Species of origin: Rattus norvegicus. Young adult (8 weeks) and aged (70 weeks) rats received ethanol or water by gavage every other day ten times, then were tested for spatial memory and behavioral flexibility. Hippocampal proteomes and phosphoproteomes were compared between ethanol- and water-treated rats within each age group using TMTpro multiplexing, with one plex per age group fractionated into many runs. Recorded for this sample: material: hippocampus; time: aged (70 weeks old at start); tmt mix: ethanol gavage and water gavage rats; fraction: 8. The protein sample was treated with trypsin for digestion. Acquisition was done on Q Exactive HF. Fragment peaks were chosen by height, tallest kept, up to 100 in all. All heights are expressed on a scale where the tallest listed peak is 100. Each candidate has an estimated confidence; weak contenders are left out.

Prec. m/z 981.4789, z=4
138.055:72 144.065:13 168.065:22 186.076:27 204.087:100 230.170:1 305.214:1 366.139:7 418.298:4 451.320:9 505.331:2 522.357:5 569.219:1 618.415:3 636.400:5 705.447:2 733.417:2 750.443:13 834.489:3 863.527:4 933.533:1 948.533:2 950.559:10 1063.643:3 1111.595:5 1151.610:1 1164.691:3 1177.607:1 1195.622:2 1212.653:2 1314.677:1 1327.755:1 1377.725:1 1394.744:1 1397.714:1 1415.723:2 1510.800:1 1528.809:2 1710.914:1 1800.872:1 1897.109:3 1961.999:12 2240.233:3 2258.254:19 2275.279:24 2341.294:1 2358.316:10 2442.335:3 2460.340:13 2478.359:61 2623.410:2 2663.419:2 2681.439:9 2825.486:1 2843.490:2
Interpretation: [TMTpro]-LSLSENYTLSINNAK[TMTpro] with an N-glycan of about 1648 Da, composition not settled
ID confidence: strong, 90%
Other candidates: none
Fragment annotation: 138.055 (HexNAc fragment), 144.065 (HexNAc fragment), 168.065 (HexNAc-2H2O), 186.076 (HexNAc-H2O), 204.087 (HexNAc), 305.214 (intact tag), 366.139 (HexHexNAc), 418.298 (b1), 451.320 (y1), 505.331 (b2), 522.357 (y2), 618.415 (b3), 636.400 (y3), 705.447 (b4), 733.417 (y4-NH3), 750.443 (y4), 834.489 (b5), 863.527 (y5), 933.533 (y6-NH3), 948.533 (b6), 950.559 (y6), 1063.643 (y7), 1111.595 (b7), 1164.691 (y8), 1195.622 (b8-NH3), 1212.653 (b8), 1327.755 (y9), 1394.744 (b10-H2O), 2275.279 (Y0), 2478.359 (Y1), 2681.439 (Y2), 2843.490 (Y3)